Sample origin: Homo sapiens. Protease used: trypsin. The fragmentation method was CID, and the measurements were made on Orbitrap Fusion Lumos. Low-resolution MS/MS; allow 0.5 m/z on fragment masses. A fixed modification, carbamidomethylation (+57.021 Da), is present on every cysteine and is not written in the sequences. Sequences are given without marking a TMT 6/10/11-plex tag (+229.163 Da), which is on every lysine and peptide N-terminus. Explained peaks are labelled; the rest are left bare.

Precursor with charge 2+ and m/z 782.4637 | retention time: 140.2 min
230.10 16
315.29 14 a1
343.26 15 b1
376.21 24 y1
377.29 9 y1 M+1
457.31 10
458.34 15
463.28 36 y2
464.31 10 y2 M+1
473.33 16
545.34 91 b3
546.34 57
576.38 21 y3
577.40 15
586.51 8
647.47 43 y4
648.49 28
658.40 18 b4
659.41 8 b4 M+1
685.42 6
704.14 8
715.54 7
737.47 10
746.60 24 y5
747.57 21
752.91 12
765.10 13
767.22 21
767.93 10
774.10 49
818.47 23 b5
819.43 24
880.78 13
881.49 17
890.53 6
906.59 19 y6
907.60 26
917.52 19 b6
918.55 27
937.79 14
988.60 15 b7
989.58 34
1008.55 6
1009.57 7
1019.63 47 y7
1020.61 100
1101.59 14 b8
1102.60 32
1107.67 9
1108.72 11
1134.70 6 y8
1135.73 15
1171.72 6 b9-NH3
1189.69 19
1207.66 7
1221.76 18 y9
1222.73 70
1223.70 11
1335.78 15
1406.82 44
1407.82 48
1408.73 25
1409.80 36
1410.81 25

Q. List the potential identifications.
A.
1. ISDLCVALSK (99%)